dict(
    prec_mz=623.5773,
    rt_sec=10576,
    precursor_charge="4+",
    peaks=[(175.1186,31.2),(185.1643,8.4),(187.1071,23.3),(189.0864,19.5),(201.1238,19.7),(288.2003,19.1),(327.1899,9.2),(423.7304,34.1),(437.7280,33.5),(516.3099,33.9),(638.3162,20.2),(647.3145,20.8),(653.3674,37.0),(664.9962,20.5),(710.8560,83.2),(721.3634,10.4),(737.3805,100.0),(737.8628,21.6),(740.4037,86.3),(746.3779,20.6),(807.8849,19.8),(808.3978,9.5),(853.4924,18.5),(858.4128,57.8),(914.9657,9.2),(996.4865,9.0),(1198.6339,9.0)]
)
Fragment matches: 175.1186 = y1 +R, 288.2003 = y2 +L, 516.3099 = y4 +VE, 653.3674 = y5 +H, 327.1899 = y5^2, 740.4037 = y6 +S, 853.4924 = y7 +L, 1198.6339 = y10 +PTF, 737.3805 = b6, 437.7280 = b7^2 +H, 647.3145 = b12^2, 746.3779 = b14^2 +PT, 638.3162 = b12-18^2, 737.8628 = b14-17^2, 201.1238 = int(LS)
Candidates: {"(pyro)-QRVEQLHFGGGTPTFLSHVELR": 0.90}
Error: +1.3 ppm
Backbone bonds with an ion: 10 of 21
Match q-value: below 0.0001
Source protein: Coproporphyrinogen-III oxidase (hemN, Q88F35)
Protein positions: 105-126
Taxon: Pseudomonas putida
Observed mass: 2490.280 Da

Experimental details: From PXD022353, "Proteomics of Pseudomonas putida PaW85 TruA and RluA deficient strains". Species of origin: Pseudomonas putida KT2440. Conditions of this sample: strain: PaW85 (KT2440 isogenic); material: whole cells; genotype: rluA deletion; medium: M9 glucose + casamino acids; time: mid-log phase. Protease: trypsin. These spectra were measured on LTQ Orbitrap XL.